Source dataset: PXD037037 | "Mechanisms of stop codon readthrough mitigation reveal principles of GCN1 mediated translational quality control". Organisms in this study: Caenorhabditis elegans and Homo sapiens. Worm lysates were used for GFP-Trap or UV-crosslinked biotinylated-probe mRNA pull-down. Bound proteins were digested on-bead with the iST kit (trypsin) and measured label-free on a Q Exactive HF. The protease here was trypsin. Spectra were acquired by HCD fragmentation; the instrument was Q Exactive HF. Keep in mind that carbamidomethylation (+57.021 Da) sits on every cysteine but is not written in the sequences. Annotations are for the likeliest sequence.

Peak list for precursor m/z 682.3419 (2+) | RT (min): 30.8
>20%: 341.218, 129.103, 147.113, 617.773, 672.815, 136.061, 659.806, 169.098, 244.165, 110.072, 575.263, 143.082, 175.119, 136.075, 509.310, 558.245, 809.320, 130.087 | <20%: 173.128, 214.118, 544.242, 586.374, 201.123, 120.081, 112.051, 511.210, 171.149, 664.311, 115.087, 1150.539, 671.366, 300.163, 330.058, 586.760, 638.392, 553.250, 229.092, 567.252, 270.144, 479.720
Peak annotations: y1 +K = 147.11; y2 +P = 244.17; y3 +P = 341.22; y5 +PA = 509.31; b3 +GGV = 214.12; y1-H2O = 129.10; y1-NH3 = 130.09; int GGN = 229.09
Peptide call: GGVGGGGGGGNGAPAPPK (confidence 90%)
Calculated mass: 1362.6640 Da
Explained intensity: 34%
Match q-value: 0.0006
Organism: Caenorhabditis elegans
Measured neutral mass: 1362.669 Da
Stretches of unproven order: G1-V3, G4-A13, P14-A15